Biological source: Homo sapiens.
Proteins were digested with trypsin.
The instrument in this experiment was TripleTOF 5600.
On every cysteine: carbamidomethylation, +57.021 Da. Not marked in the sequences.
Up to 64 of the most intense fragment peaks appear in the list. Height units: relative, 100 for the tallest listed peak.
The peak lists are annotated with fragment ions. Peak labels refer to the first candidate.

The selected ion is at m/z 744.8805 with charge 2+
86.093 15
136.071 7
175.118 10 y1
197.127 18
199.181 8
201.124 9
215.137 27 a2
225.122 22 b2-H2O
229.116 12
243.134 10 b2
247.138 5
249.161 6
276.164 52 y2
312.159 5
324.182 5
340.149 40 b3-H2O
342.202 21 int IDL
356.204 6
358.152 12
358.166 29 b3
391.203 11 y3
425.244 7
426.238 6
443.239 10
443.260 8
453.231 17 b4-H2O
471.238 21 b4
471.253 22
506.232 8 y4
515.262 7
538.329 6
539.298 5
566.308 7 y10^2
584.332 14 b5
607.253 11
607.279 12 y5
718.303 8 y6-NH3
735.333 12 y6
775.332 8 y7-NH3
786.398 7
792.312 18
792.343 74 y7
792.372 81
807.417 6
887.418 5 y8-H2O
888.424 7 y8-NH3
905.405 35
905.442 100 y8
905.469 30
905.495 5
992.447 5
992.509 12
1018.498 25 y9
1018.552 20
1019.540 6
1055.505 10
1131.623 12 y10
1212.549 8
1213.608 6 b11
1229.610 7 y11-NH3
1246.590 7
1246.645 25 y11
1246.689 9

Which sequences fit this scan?
EIDLLLGQTDDTR
Estimated probability: 0.99

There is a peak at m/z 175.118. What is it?
That peak, m/z 175.118, is y1: the last residue (R), charge 1+.

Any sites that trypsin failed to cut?
None.